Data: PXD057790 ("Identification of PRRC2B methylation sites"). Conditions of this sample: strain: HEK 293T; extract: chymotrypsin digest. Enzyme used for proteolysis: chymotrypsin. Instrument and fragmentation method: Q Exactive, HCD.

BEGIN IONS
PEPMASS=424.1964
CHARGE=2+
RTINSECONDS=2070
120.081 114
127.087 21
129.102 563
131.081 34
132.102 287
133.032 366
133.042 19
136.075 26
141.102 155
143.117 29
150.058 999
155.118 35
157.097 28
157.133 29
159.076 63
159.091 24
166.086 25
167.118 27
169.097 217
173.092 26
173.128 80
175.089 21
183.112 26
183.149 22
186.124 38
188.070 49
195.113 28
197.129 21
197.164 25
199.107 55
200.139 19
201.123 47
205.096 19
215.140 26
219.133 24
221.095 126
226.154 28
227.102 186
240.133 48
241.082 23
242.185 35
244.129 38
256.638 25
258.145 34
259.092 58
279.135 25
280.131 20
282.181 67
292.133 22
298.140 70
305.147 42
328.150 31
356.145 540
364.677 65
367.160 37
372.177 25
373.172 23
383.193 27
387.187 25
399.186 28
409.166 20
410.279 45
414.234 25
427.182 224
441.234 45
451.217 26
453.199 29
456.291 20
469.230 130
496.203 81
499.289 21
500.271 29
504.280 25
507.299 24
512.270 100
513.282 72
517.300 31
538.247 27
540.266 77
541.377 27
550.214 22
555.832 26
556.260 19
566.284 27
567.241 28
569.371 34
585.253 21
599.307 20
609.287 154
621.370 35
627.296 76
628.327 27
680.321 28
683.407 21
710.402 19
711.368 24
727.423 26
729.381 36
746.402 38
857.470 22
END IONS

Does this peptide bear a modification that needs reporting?
No modifications to list.

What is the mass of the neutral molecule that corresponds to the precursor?
846.378 Da, where the mass equals 2 times (m/z − 1.00728).

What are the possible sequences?
APEEISAM
Estimated probability: 99%

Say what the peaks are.
a2 = 141.10, y1 = 150.06, b2 = 169.10, y2 = 221.10, b3-H2O = 280.13, b3 = 298.14, internal PEE = 356.15, internal EEI = 372.18, a4 = 399.19, b4 = 427.18, internal PEEI = 469.23, a5 = 512.27, b5 = 540.27, internal PEEIS = 556.26, a6 = 599.31, b6-H2O = 609.29, b6 = 627.30, b7-H2O = 680.32